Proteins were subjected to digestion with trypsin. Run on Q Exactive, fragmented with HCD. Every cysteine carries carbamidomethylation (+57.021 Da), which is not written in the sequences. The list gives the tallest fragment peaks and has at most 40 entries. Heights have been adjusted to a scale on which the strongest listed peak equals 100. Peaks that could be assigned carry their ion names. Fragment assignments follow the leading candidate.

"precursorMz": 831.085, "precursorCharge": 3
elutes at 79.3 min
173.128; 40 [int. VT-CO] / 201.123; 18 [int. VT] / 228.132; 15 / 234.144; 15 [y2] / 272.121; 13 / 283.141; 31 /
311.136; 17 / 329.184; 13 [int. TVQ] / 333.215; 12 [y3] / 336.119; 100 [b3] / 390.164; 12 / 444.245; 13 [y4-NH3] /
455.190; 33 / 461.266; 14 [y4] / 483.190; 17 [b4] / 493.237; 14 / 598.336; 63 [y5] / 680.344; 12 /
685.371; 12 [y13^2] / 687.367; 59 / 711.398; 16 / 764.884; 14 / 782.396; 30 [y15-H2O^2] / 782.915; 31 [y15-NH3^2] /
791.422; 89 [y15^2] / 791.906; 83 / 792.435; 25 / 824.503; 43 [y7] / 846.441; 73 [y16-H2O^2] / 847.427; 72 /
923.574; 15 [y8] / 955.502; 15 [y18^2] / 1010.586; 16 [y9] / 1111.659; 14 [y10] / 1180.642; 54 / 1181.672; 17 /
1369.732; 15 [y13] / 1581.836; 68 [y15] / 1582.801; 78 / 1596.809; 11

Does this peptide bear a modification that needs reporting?
No.

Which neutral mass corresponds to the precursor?
Taking the proton mass 1.00728 off the m/z and then multiplying by 3 gives 2490.233 Da.

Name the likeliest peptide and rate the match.
GDYFVTVQPDSGNTSVLIHQVSK - 99%